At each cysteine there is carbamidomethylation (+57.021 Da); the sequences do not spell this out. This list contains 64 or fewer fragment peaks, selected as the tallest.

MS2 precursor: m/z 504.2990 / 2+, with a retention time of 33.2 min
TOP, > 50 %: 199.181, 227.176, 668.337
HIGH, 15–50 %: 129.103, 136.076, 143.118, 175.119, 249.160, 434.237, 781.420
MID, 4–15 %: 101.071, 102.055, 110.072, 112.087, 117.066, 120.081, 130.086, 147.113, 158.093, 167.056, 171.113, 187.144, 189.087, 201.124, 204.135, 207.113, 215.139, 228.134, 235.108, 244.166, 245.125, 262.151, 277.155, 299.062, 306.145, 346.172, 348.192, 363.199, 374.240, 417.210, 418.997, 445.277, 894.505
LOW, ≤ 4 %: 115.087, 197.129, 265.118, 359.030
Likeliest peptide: LLIYRSN[Deamidated]K, tentative, 60%; alternatively LLIYGVSSR, speculative, 15%; alternatively LLIYR[Deamidated]SNK, speculative, 15%
Measured neutral mass: 1006.583 Da
Identified fragments, assuming the first:
- 199.18: a(2)
- 668.34: y(5)
- 227.18: b(2)
- 781.42: y(6)
- 136.08: immonium Y
- 129.10: y(1)-H2O
- 249.16: internal IY-CO
- 277.16: internal IY
- 147.11: y(1)
- 894.51: y(7)
- 112.09: immonium R-NH3
- 130.09: y(1)-NH3

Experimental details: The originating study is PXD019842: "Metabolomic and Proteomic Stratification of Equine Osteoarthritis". Source organism: Equus caballus. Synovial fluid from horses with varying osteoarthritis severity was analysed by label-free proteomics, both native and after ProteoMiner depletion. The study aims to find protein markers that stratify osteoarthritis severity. Cleavage enzyme: trypsin. The instrument in this experiment was Q Exactive.